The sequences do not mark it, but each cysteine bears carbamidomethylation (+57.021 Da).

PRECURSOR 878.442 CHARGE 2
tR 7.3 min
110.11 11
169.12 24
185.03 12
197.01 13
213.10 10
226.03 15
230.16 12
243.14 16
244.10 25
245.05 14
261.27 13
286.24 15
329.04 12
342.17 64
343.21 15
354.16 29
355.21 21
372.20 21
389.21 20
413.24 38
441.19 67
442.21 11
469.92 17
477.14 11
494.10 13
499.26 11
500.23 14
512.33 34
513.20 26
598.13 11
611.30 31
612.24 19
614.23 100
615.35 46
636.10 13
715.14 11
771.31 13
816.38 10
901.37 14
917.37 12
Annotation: 261.27 y2 +NK, 389.21 y3 +Q, 614.23 y5 +PQ, 816.38 y7 +TT, 917.37 y8 +T, 197.01 b2 +VP, 441.19 b4 +DE, 611.30 b6 +VA, 243.14 y2-H2O, 244.10 y2-NH3, 372.20 y3-NH3, 499.26 y4-H2O, 500.23 y4-NH3, 169.12 a2, 413.24 a4, 512.33 a5, 442.21 b4 isotope, 615.35 y5 isotope
Candidate sequences:
  VPDEVAVETTTPQQNK	firm, 99%
Mods: none
Chemical formula: C74H122N20O29
Explained intensity: 57%
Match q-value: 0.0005
Measured neutral mass: 1754.869 Da
Order taken from the database: V1-P2, D3-E4, V5-A6, V7-E8, P12-Q13, N15-K16

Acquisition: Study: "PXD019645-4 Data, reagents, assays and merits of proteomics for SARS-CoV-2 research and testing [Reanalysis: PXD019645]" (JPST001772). Proteins were subjected to digestion with trypsin. MS instrument: Orbitrap Fusion Lumos. Fragment m/z values are accurate only to about 0.5.